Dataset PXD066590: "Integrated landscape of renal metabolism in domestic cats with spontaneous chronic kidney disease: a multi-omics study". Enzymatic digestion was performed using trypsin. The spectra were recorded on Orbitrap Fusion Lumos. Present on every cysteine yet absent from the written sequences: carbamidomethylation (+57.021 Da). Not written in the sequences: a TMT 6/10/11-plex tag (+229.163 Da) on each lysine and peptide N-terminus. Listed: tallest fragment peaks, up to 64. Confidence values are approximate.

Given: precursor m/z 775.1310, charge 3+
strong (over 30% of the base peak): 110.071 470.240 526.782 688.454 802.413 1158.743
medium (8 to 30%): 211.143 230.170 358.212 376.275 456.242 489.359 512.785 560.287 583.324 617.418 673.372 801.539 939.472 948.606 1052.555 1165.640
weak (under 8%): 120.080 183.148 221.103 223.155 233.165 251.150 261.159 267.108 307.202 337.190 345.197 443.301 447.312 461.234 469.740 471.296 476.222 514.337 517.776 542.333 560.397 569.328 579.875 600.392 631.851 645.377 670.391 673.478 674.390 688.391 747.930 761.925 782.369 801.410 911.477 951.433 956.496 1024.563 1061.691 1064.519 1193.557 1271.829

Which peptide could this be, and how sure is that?
DNTIEHLLPLFLAQLK 99%

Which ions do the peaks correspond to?
110.071: imm H
120.080: imm F
183.148: internal LP-CO
211.143: internal LP
223.155: internal HL-CO
230.170: tag ion
233.165: internal LF-CO
251.150: internal HL
261.159: internal LF
267.108: internal EH
345.197: b1
358.212: internal PLF
376.275: y1
461.234: b6-H2O²⁺
470.240: b6²⁺
471.296: internal LPLF
489.359: y2
517.776: b7-H2O²⁺
526.782: b7²⁺
542.333: internal PLFLA
560.287: b3
579.875: y8²⁺
583.324: b8²⁺
600.392: y3-NH3
617.418: y3
631.851: b9²⁺
645.377: a4
670.391: internal PLFLAQ
673.372: b4
688.391: b10²⁺
688.454: y4
761.925: b11²⁺
801.539: y5
802.413: b5
911.477: a6
939.472: b6
948.606: y6
1024.563: a7
1052.555: b7
1061.691: y7
1158.743: y8
1165.640: b8
1271.829: y9

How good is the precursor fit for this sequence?
m/z calculated: 775.1312. Resulting error: -0.2 ppm.